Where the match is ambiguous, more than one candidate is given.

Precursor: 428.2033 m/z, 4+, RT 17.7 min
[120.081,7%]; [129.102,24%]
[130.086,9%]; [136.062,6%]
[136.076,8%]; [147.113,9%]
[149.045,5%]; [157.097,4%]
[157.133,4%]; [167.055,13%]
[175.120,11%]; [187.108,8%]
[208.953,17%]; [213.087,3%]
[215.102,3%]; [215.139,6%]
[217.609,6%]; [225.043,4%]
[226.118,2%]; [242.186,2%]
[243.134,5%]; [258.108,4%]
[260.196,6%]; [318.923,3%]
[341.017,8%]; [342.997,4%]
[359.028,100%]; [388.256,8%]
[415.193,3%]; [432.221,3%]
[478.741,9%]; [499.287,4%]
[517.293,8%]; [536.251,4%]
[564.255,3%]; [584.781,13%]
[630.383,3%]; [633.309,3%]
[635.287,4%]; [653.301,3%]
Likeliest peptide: IEDSPPDMVREHER (almost certain)
Modified residues: none
Chemical formula: C70H112N22O26S
Theoretical neutral mass: 1708.7839 Da
Matched intensity: 16%
Backbone bonds with an ion: 7 of 13
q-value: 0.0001
Residues the ladder does not order: I1-E2, D3-S4, M8-E11, H12-E13
Marked peaks: 175.120: y(1)+, 215.139: a(2)+, 243.134: b(2)+, 478.741: y(7)++, 536.251: y(8)++, 584.781: y(9)++, 633.309: y(10)++, 635.287: b(11)++

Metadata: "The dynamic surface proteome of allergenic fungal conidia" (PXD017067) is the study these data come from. Sample conditions: organism: Alternaria alternata; material: resting conidia. Proteolysis: trypsin. Data acquired on Q Exactive.